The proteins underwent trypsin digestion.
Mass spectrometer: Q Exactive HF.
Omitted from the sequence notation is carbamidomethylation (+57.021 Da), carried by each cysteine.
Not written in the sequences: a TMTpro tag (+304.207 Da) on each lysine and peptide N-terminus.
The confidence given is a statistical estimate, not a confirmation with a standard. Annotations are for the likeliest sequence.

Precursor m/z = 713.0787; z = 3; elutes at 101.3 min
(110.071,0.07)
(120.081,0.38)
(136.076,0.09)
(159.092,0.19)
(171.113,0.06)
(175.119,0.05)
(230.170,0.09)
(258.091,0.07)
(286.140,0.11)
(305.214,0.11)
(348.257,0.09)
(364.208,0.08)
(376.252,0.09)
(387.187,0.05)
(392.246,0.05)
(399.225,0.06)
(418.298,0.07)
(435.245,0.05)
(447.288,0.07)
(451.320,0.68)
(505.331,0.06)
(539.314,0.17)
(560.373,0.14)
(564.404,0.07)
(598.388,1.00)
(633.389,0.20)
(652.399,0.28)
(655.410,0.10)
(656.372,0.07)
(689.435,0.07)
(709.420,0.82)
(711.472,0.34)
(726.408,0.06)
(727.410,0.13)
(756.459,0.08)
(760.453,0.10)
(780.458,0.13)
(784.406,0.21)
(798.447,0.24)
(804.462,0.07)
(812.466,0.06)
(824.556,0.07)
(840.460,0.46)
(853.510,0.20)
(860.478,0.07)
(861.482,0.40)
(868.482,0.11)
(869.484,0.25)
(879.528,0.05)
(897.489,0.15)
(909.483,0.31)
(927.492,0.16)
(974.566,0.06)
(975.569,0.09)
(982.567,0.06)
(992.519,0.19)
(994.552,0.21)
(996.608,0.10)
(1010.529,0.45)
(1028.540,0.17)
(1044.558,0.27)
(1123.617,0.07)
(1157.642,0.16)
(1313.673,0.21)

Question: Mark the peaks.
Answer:
y1 +K 451.320
y2 +F 598.388
y3 +I 711.472
y4 +L 824.556
y6 +GD 996.608
b1 +A 376.252
b2 +Y 539.314
b3 +L 652.399
b4 +G 709.420
b5 +M 840.460
b6 +S 927.492
b7 +T 1028.540
b10 +LGD 1313.673
b6-H2O 909.483
b7-H2O 1010.529
b8-H2O 1123.617
a1 348.257
a5 812.466
int(LG) 171.113
int(LGD) 286.140
int(TLGD) 387.187
int(LGDL) 399.225
immonium F 120.081
immonium Y 136.076
whole tag 305.214

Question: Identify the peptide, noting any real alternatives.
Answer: AYLGMSTLGDLIFK (confident)